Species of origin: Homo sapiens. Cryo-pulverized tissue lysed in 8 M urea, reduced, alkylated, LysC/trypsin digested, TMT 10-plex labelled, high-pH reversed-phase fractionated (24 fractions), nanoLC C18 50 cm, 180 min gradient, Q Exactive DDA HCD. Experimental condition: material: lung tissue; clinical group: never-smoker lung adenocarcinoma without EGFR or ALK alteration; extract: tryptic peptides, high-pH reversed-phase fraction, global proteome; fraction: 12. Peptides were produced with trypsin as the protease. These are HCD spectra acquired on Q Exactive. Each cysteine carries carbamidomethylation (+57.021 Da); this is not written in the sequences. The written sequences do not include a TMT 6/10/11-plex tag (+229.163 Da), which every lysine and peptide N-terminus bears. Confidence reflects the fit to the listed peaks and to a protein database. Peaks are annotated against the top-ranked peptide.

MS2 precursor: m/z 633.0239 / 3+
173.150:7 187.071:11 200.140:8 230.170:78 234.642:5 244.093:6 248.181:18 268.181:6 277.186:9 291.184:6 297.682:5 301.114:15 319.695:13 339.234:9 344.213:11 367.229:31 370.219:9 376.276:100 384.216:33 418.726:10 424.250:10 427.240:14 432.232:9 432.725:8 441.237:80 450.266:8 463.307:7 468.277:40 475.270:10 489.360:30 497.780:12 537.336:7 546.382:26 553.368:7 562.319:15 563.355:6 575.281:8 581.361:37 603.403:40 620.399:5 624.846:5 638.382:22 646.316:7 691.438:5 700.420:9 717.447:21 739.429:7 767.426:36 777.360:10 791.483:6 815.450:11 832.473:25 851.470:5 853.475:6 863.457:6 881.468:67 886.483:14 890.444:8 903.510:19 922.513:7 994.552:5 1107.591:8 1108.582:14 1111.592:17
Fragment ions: {"y1+ +K": 376.276, "y2+ +L": 489.360, "y3+ +G": 546.382, "y4+ +G": 603.403, "y5+ +N": 717.447, "y6+ +D": 832.473, "y7+ +A": 903.510, "b1+ +H": 367.229, "b2+ +T": 468.277, "b2++": 234.642, "b3+ +L": 581.361, "b3++": 291.184, "b4+ +G": 638.382, "b4++": 319.695, "b5+ +E": 767.426, "b5++": 384.216, "b6+ +N": 881.468, "b6++": 441.237, "b7+ +I": 994.552, "b7++": 497.780, "y5-NH3+": 700.420, "y6-NH3+": 815.450, "y7-NH3+": 886.483, "b2-H2O+": 450.266, "b3-H2O+": 563.355, "b6-H2O+": 863.457, "b6-H2O++": 432.232, "b6-NH3++": 432.725, "a1+": 339.234, "a3+": 553.368, "a5+": 739.429, "a6+": 853.475, "internal-GE": 187.071, "internal-EN": 244.093, "internal-GEN": 301.114, "whole tag": 230.170}
Candidates:
  HTLGENIADNGGLK (secure, 99%)
Modifications: only the fixed ones; Mass error: +1.5 ppm; Intensity explained: 77%; Bonds covered: 13 of 13; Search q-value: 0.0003; Source protein: Endothelin-converting enzyme 1 (ECE1, P42892); Location: 663-676; Organism: Homo sapiens; Residues whose order the peaks leave open: none